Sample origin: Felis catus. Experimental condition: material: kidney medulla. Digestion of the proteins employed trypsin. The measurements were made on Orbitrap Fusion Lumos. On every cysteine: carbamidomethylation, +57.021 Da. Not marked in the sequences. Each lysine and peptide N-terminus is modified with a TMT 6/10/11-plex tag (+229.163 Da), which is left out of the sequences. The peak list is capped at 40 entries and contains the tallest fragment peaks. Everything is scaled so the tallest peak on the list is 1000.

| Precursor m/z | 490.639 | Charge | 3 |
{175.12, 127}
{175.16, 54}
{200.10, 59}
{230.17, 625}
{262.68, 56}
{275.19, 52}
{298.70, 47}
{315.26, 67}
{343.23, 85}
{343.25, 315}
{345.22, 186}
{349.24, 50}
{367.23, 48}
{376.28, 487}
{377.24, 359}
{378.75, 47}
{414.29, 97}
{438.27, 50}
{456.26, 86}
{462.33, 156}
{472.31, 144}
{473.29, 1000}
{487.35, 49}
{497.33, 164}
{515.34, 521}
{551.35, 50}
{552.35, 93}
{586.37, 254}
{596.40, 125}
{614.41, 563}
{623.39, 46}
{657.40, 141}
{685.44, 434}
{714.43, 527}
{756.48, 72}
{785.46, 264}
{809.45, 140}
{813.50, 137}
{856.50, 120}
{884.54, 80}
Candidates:
1. LATVAAGALQGLR	99%
Modifications: only the fixed ones | Molecular formula: C62[13C]4H117N18[15N]O18 | Share of listed intensity explained: 63% | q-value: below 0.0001
Fragment ions: y1 = 175.12 | internal AAG = 200.10 | intact tag = 230.17 | a1 = 315.26 | b1 = 343.25 | y3 = 345.22 | b2 = 414.29 | y4-NH3 = 456.26 | a3 = 487.35 | b3-H2O = 497.33 | b3 = 515.34 | y5 = 586.37 | b4-H2O = 596.40 | b4 = 614.41 | y6 = 657.40 | b5 = 685.44 | y7 = 714.43 | b6 = 756.48 | y8 = 785.46 | b7 = 813.50 | y9 = 856.50 | b8 = 884.54